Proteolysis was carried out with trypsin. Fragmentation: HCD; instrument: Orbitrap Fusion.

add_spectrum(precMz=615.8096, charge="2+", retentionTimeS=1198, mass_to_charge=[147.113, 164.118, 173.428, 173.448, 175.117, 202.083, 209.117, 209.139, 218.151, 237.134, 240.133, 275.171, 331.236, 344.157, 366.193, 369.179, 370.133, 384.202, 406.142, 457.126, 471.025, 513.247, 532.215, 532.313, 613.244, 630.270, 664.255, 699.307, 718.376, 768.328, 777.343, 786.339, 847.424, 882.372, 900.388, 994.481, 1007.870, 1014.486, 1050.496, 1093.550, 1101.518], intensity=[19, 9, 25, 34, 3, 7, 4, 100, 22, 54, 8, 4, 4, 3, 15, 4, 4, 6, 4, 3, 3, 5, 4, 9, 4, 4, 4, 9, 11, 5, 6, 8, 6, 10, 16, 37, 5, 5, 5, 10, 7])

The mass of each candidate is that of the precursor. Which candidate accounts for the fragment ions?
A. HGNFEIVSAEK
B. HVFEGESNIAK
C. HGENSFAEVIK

B, namely HVFEGESNIAK. The matched b and y ions number 2 for A, 14 for B and 2 for C.

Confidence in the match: near certain
Fragment assignments: 209.139 is a2, 237.134 is b2, 994.481 is y9, 218.151 is y2, 147.113 is y1, 900.388 is b8, 366.193 is b3-18, 718.376 is y7, 1093.550 is y10, 882.372 is b8-18, 532.313 is y5, 699.307 is b6, 786.339 is b7, 202.083 is internal-SN, 847.424 is y8, 384.202 is b3, 513.247 is b4, 768.328 is b7-18, 331.236 is y3